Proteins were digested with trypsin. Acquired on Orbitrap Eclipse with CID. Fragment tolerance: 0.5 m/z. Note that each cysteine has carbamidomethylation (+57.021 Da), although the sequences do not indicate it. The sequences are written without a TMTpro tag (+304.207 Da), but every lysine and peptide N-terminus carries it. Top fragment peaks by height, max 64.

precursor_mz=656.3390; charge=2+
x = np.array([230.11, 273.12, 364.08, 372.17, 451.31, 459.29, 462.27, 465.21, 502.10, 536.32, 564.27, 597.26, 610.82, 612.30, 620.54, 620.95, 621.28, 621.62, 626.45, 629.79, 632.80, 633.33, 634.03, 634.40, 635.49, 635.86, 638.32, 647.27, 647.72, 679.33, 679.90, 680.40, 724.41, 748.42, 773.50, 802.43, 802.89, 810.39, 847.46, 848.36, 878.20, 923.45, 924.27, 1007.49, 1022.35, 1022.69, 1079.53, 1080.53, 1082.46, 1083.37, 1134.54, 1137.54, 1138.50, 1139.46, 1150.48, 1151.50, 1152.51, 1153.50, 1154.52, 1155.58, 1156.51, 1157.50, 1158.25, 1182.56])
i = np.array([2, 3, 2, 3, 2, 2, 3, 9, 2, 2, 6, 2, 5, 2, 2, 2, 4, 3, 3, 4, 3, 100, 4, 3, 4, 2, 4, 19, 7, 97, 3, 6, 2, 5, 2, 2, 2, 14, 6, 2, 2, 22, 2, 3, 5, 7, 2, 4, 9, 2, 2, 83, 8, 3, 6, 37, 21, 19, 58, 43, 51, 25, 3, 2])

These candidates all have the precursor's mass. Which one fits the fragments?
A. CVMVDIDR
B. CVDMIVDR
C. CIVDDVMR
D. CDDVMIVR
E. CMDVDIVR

B, peptide CVDMIVDR.

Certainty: secure
What each peak is: y2-NH3 (273.12), y3-NH3 (372.17), b1 (465.21), a2 (536.32), b2 (564.27), y5 (633.33), prec-H2O(2+) (647.27), b3 (679.33), y6 (748.42), b4 (810.39), y7 (847.46), y7+i (848.36), b5 (923.45), b5+i (924.27), b7 (1137.54), b7+i (1138.50)